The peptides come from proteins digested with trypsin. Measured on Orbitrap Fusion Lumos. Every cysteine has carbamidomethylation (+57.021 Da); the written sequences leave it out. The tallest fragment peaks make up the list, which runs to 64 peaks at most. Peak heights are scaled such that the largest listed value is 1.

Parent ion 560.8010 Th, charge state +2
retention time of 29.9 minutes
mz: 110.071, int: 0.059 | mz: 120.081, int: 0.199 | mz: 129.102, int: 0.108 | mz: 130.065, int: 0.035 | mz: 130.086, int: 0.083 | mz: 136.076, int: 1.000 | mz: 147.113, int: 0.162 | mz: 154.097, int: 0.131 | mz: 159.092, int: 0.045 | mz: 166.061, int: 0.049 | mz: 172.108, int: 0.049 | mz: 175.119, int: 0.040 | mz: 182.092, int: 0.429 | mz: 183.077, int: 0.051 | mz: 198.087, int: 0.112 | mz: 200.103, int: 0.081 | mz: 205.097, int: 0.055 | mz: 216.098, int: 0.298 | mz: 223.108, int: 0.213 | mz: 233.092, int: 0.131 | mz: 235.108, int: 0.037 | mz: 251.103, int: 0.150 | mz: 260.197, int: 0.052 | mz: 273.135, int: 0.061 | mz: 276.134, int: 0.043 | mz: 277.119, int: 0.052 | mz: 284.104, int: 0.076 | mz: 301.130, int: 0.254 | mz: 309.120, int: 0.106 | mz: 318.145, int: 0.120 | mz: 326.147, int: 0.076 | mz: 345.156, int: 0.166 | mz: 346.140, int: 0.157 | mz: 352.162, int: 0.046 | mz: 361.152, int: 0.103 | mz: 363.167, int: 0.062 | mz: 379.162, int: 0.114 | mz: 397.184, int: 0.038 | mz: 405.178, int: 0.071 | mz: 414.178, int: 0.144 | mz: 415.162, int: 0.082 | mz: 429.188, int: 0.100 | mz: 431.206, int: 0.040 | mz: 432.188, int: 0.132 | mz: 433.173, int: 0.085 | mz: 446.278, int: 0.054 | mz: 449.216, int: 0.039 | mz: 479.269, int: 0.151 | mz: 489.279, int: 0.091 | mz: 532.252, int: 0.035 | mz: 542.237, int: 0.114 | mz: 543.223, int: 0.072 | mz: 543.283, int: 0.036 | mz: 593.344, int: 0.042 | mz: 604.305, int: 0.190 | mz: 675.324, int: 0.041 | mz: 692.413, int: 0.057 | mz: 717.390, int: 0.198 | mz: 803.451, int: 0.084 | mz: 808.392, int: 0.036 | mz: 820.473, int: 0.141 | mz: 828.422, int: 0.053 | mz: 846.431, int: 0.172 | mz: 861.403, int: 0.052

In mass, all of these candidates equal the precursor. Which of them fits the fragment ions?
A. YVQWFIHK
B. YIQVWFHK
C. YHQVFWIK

C.

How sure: 99%
Labelled peaks:
mz,ion
136.076,imm. Y
301.130,b2
120.081,imm. F
147.113,y1
479.269,y7^2
820.473,y6
129.102,y1-18
429.188,b3
803.451,y6-17
130.086,y1-17
273.135,a2
110.071,imm. H
692.413,y5
446.278,y3
861.403,b6
260.197,y2
159.092,imm. W
593.344,y4
675.324,b5
431.206,b6^2
Likely also present: AGFEIDTVNR [z=2] - y1 175.119, b3 276.134, b4 405.178, y4 489.279, y5 604.305, y6 717.390, y7 846.431